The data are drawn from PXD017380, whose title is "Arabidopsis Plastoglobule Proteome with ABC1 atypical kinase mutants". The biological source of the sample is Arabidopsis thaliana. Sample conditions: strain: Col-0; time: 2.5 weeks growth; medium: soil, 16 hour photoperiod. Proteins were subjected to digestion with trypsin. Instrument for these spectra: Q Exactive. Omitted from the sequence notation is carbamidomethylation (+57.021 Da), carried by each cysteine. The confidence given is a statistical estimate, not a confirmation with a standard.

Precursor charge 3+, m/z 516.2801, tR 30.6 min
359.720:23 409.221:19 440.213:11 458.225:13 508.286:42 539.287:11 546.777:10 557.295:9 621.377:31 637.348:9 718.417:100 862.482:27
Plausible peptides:
1. VQETVQGSPLVYAR	99%
Elemental formula: C68H111N19O22
Calculated mass: 1545.8151 Da
Error: +2.2 ppm
Explained intensity: 94%
Bond coverage: 7 of 13
Neutral mass: 1545.818 Da
Fragment annotation:
y6++ 359.720
y3 409.221
b4-H2O 440.213
b4 458.225
y4 508.286
b5-H2O 539.287
b5 557.295
y5 621.377
y6 718.417
y8 862.482